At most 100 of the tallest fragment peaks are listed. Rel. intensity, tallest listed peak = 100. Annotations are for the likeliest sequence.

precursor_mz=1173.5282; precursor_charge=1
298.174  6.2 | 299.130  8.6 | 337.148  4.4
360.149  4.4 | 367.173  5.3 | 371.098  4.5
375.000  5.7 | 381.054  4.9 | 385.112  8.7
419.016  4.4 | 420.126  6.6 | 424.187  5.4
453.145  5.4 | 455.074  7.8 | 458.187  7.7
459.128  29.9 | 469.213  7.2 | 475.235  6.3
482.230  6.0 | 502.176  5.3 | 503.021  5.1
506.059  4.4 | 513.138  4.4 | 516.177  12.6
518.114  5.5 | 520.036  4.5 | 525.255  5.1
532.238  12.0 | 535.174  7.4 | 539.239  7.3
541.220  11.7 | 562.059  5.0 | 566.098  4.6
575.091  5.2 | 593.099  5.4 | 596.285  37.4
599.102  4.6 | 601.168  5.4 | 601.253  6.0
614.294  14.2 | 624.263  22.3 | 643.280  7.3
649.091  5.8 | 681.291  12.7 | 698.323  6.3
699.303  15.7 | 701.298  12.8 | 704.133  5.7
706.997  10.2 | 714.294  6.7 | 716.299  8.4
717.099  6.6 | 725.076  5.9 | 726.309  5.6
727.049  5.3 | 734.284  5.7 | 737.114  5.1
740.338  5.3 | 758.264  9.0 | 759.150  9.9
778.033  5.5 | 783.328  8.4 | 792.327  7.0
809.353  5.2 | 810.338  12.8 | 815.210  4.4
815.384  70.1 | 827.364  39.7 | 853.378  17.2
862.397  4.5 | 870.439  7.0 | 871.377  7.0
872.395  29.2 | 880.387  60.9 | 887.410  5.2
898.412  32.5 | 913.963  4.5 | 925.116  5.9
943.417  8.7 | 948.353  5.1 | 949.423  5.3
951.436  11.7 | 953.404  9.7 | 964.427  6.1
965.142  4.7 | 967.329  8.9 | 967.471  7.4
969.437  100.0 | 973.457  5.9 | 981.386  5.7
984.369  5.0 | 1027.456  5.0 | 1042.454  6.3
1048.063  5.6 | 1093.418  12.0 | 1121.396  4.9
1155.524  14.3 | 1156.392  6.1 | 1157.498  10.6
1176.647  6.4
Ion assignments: 475.235 y4; 532.238 y5 +G; 815.384 y7 +PW; 872.395 y8 +G; 943.417 y9 +A; 699.303 b7; 827.364 b8 +Q; 898.412 b9 +A; 969.437 b10 +A; 701.298 y6-NH3; 1027.456 y10-NH3; 624.263 b6-H2O; 681.291 b7-H2O; 809.353 b8-H2O; 810.338 b8-NH3; 880.387 b9-H2O; 951.436 b10-H2O; 1155.524 precursor-H2O; 469.213 int PWGQ
Top candidate: ETAGPWGQAAW
Confidence: confident
Formula: C54H72N14O16
Theoretical neutral mass: 1172.5251 Da
Explained intensity: 45%
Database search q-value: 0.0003
Source protein: Uncharacterized protein C15orf39 (C15orf39, Q6ZRI6)
Protein's organism: Homo sapiens
Observed mass: 1172.521 Da

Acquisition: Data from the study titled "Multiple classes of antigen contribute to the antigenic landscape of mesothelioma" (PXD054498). In terms of species, the sample is from Homo sapiens. Conditions of this sample: material: pleural effusion cells; clinical group: epithelioid malignant pleural mesothelioma; extract: HLA class I peptides (W6/32 immunoprecipitation). Protease treatment was omitted before the peptides were measured. Source instrument: Bruker Daltonics timsTOF series.